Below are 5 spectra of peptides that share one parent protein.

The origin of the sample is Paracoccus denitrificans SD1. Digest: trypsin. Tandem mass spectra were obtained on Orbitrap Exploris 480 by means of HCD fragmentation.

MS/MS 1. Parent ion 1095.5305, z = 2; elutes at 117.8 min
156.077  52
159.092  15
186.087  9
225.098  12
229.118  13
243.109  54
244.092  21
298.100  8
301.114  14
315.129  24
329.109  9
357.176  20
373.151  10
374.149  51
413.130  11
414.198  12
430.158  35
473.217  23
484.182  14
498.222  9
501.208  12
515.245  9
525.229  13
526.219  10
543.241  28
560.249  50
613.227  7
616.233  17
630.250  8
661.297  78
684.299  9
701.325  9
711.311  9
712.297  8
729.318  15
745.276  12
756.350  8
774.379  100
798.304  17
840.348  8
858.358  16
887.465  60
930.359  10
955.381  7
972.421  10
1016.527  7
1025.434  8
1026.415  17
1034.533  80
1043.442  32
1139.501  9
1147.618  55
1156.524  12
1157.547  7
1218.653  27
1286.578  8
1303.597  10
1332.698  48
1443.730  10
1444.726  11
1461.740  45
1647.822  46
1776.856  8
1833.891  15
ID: IDQGEWENALFILTSVMSH, 99%
Identified fragments:
- y1, 156.077
- immonium W, 159.092
- int. QG, 186.087
- y2-H2O, 225.098
- b2, 229.118
- y2, 243.109
- int. DQ, 244.092
- int. DQG, 301.114
- int. QGE, 315.129
- b3, 357.176
- int. GEW, 373.151
- y3, 374.149
- b4, 414.198
- int. DQGE, 430.158
- y4, 473.217
- int. QGEW, 501.208
- a5, 515.245
- b5-H2O, 525.229
- b5-NH3, 526.219
- b5, 543.241
- y5, 560.249
- y6, 661.297
- a6, 701.325
- b6-H2O, 711.311
- b6-NH3, 712.297
- b6, 729.318
- y7, 774.379
- b7-H2O, 840.348
- b7, 858.358
- y8, 887.465
- b8-NH3, 955.381
- y9-H2O, 1016.527
- b9-H2O, 1025.434
- b9-NH3, 1026.415
- y9, 1034.533
- b9, 1043.442
- b10-NH3, 1139.501
- y10, 1147.618
- b10, 1156.524
- y11, 1218.653
- b11-NH3, 1286.578
- b11, 1303.597
- y12, 1332.698
- y13-H2O, 1443.730
- y13-H2O iso1, 1444.726
- y13, 1461.740
- y14, 1647.822
- y15, 1776.856
- y16, 1833.891

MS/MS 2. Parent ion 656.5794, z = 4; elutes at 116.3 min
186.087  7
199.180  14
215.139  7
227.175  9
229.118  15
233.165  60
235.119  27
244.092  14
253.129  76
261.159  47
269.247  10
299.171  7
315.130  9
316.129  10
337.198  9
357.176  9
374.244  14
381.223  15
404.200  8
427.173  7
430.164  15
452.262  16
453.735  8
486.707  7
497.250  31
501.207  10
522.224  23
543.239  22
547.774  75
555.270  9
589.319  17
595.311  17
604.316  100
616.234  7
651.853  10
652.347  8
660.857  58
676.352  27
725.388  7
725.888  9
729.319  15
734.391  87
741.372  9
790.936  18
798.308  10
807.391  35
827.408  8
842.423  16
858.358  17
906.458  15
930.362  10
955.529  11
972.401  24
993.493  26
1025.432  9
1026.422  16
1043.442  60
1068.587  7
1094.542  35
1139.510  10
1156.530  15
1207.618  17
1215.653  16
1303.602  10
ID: IDQGEWENALFILTSVMSHAKPH, 99%
Identified fragments:
- int. QG, 186.087
- int. IL-CO, 199.180
- int. LT, 215.139
- int. IL, 227.175
- b2, 229.118
- int. LF-CO, 233.165
- y2-H2O, 235.119
- int. DQ, 244.092
- y2, 253.129
- int. LF, 261.159
- int. NAL, 299.171
- int. QGE, 315.130
- int. EW, 316.129
- int. HAK, 337.198
- b3, 357.176
- int. LFI, 374.244
- y3, 381.223
- y7(2+), 404.200
- int. MSHA, 427.173
- y4, 452.262
- y8(2+), 453.735
- y9(2+), 497.250
- int. QGEW, 501.207
- b5, 543.239
- y10(2+), 547.774
- y5, 589.319
- y11-H2O(2+), 595.311
- y11(2+), 604.316
- y12-H2O(2+), 651.853
- y12-NH3(2+), 652.347
- y12(2+), 660.857
- y6, 676.352
- y13-H2O(2+), 725.388
- y13-H2O(2+) iso1, 725.888
- b6, 729.319
- y13(2+), 734.391
- y14(2+), 790.936
- y7, 807.391
- b7, 858.358
- y8, 906.458
- b8, 972.401
- y9, 993.493
- b9-H2O, 1025.432
- b9-NH3, 1026.422
- b9, 1043.442
- y10, 1094.542
- b10, 1156.530
- y11, 1207.618
- b11, 1303.602

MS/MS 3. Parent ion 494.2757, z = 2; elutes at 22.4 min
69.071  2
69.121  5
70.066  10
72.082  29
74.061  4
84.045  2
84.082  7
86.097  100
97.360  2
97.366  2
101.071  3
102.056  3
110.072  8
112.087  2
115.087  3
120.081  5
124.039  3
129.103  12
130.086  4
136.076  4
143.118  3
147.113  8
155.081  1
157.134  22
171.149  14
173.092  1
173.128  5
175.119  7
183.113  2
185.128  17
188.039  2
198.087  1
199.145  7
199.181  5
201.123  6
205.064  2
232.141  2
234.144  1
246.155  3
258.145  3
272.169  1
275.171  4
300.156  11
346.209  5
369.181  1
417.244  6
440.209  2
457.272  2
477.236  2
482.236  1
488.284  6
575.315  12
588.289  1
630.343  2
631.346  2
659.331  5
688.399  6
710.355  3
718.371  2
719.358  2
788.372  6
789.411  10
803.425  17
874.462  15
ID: IADLSAAAQK, 99%
Identified fragments:
- immonium Q-NH3, 84.045
- immonium K-NH3, 84.082
- immonium L/I, 86.097
- immonium Q, 101.071
- y1-H2O, 129.103
- y1-NH3, 130.086
- y1, 147.113
- a2, 157.134
- int. LS-CO, 173.128
- int. LS-H2O, 183.113
- b2, 185.128
- int. LS, 201.123
- y2-NH3, 258.145
- y2, 275.171
- b3, 300.156
- y3, 346.209
- y4, 417.244
- y5, 488.284
- y6, 575.315
- y7, 688.399
- y8, 803.425
- y9, 874.462

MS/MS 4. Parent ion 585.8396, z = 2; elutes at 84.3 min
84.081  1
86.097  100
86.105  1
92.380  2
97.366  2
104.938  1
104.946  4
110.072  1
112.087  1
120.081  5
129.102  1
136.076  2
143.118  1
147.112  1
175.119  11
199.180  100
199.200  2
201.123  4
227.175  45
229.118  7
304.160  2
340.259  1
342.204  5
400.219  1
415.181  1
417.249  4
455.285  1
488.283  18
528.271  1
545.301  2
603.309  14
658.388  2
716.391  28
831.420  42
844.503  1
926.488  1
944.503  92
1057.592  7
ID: LILDLDALER, 99%
Identified fragments:
- immonium L/I, 86.097
- immonium R-NH3, 112.087
- y1, 175.119
- a2, 199.180
- int. LD-CO, 201.123
- b2, 227.175
- int. LD, 229.118
- y2, 304.160
- b3, 340.259
- int. ILD, 342.204
- y3-NH3, 400.219
- int. DLDA, 415.181
- y3, 417.249
- b4, 455.285
- y4, 488.283
- y5, 603.309
- y6, 716.391
- y7, 831.420
- y8-H2O, 926.488
- y8, 944.503
- y9, 1057.592

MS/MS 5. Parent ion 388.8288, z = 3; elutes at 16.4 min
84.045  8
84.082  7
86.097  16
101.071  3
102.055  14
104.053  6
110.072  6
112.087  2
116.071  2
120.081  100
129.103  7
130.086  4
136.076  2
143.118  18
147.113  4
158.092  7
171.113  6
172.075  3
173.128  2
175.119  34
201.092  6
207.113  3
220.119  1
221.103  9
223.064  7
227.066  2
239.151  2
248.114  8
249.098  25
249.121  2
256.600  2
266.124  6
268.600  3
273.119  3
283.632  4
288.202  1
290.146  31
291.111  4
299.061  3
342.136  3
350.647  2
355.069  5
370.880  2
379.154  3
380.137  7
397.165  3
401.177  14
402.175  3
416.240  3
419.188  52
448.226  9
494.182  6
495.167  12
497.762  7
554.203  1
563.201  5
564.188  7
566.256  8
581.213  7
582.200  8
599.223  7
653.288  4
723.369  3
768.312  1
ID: QHMDSFEDR, 99%
Identified fragments:
- immonium E-H2O, 84.045
- a1, 101.071
- immonium E, 102.055
- immonium M, 104.053
- immonium H, 110.072
- immonium R-NH3, 112.087
- immonium F, 120.081
- y1-NH3, 158.092
- y1, 175.119
- y3-H2O(2+), 201.092
- b2-H2O, 248.114
- b2-NH3, 249.098
- b4(2+), 256.600
- b2, 266.124
- y2-NH3, 273.119
- y4(2+), 283.632
- y2, 290.146
- b5-H2O(2+), 291.111
- b3-H2O, 379.154
- b3-NH3, 380.137
- b3, 397.165
- y3-H2O, 401.177
- y3, 419.188
- b4-H2O, 494.182
- b4-NH3, 495.167
- y4, 566.256
- b5-H2O, 581.213
- b5-NH3, 582.200
- b5, 599.223
- y5, 653.288
- y6, 768.312

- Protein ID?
  3-hydroxy-D-aspartate aldolase (bhcC, A1B8Z1).

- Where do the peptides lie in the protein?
  LILDLDALER (32-41), IADLSAAAQK (136-145), QHMDSFEDR (197-205), IDQGEWENALFILTSVMSH (276-294), IDQGEWENALFILTSVMSHAKPH (276-298).

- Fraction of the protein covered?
  That is 52 of 387 residues, so 13%.